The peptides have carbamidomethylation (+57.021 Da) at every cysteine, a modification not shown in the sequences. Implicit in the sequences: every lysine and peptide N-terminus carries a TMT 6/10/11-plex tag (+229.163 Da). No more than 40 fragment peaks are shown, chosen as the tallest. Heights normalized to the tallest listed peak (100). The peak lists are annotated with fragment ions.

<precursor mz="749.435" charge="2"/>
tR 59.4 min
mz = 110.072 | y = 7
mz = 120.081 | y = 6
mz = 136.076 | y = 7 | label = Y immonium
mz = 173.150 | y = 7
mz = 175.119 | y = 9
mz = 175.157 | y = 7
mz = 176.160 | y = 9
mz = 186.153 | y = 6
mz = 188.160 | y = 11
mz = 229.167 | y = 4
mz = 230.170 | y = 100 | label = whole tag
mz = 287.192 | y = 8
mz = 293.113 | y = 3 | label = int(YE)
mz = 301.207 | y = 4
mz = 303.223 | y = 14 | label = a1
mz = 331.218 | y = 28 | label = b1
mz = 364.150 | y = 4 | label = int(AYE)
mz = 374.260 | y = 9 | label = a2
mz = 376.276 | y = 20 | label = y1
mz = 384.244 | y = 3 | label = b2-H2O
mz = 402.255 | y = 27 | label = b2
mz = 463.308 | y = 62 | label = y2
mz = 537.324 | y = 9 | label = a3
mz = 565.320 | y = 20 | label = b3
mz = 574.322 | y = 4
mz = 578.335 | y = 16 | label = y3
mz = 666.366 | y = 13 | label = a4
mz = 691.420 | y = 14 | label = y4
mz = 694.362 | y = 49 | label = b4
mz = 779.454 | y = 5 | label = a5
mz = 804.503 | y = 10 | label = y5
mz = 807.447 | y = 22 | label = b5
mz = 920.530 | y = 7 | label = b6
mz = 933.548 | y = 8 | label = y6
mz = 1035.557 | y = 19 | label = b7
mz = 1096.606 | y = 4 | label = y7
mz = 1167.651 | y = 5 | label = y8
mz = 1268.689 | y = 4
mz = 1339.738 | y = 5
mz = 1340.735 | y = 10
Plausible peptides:
1. TAYELLDSK, very high, 99%
Explained intensity: 83%
Cleavages seen: 8 of 8
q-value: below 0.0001
Measured neutral mass: 1496.855 Da
Order taken from the database: none

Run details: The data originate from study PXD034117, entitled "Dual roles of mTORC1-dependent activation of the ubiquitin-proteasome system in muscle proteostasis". Species: Mus musculus. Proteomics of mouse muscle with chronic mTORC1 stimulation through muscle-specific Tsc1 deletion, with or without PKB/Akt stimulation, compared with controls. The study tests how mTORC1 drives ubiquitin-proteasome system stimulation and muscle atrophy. Enzyme used for proteolysis: trypsin. Mass spectrometer: Q Exactive HF.